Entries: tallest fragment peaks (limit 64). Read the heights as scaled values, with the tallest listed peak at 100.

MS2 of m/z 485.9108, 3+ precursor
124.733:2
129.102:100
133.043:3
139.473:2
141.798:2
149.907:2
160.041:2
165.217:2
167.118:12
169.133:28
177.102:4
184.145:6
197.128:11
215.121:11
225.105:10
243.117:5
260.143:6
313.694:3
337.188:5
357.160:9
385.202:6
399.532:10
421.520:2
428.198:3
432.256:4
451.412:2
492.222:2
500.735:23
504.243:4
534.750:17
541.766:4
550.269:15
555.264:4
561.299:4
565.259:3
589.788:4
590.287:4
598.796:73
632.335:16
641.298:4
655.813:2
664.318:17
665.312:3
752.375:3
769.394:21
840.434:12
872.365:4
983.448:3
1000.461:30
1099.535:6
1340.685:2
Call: KMPVC[Carbamidomethyl]AHAEREK, probability 0.99
Mods: carbamidomethylation on C5 | Formula: C60H102N20O18S2 | Theoretical neutral mass: 1454.7122 Da | Precursor mass error: -1.1 ppm | Intensity explained: 79% | Protein: Beta-galactosidase (LOC113504558, A0A7E5WQU6) | Neutral mass: 1454.711 Da
Annotation:
  129.10 y(1)-H2O
  133.04 imm C(cam)
  169.13 int(PV-CO)
  197.13 int(PV)
  243.12 b(2)-NH3
  260.14 b(2)
  357.16 int(PVC[Carbamidomethyl])
  385.20 y(6)(2+)
  399.53 y(10)(3+)
  428.20 int(PVC[Carbamidomethyl]A)
  432.26 y(3)
  492.22 y(8)-NH3(2+)
  500.74 y(8)(2+)
  550.27 y(9)(2+)
  561.30 y(4)
  565.26 int(PVC[Carbamidomethyl]AH)
  589.79 y(10)-H2O(2+)
  590.29 y(10)-NH3(2+)
  598.80 y(10)(2+)
  632.34 y(5)
  664.32 y(11)(2+)
  752.38 y(6)-NH3
  769.39 y(6)
  840.43 y(7)
  983.45 y(8)-NH3
  1000.46 y(8)
  1099.54 y(9)

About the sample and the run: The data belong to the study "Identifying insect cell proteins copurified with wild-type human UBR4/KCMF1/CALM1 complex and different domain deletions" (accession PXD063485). The sample material stems from Trichoplusia ni. Experimental condition: strain: High Five cells; material: purified recombinant human UBR4/KCMF1/CALM1 complex with copurified insect proteins; extract: HisTrap affinity and size-exclusion purification. Proteins were subjected to digestion with trypsin. Acquisition: HCD on Orbitrap Exploris 480.